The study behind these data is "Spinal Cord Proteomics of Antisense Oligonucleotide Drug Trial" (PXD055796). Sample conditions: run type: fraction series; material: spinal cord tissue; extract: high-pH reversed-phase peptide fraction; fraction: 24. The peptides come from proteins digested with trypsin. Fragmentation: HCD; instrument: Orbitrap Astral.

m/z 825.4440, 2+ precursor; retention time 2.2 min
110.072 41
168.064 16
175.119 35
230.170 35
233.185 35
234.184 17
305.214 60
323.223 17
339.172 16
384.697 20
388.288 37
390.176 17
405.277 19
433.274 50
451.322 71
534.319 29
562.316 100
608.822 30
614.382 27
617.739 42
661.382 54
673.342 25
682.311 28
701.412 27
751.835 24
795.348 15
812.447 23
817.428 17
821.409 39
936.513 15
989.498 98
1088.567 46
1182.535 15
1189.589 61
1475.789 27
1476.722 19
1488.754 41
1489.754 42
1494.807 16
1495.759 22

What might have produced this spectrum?
1) [TMTpro]-QEVC[Carbamidomethyl]QSYK[TMTpro] (0.99)

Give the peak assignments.
y1 451.32
y2 614.38
y3 701.41
y5 989.50
y6 1088.57
b1 433.27
b2 562.32
b3 661.38
b4 821.41
y4-17 812.45
b7-17 1182.54
a1 405.28
a2 534.32
tag ion 305.21